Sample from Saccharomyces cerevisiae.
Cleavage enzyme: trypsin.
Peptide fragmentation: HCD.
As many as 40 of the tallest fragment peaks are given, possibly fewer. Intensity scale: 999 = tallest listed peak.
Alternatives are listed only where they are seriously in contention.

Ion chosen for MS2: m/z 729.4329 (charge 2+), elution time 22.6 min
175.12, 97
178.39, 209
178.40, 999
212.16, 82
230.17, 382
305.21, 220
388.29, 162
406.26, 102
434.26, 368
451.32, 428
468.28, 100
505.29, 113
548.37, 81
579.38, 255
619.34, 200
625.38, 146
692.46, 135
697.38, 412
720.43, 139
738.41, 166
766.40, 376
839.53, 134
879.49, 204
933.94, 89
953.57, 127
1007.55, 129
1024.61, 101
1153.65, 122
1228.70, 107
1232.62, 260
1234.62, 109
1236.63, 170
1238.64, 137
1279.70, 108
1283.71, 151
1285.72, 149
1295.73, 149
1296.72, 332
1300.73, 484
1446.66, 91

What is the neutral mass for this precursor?
Taking the proton mass 1.00728 off the m/z and then multiplying by 2 gives 1456.851 Da.

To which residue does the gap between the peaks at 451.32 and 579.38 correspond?
The step is 128.06; glutamine (Q) has residue mass 128.06 and matches it.

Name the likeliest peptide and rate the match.
1) [+304.2071]-EANFLQK[+304.2071] (prob. 0.99)

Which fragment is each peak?
- 451.32: y1
- 766.40: b4
- 434.26: b1
- 579.38: y2
- 305.21: whole tag
- 879.49: b5
- 619.34: b3
- 738.41: a4
- 720.43: parent-H2O(2+)
- 692.46: y3
- 839.53: y4
- 1007.55: b6
- 953.57: y5
- 505.29: b2
- 406.26: a1
- 1024.61: y6

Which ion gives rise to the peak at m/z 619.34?
The ion at m/z 619.34 is b3, corresponding to the first 3 residues (EAN), charge 1+.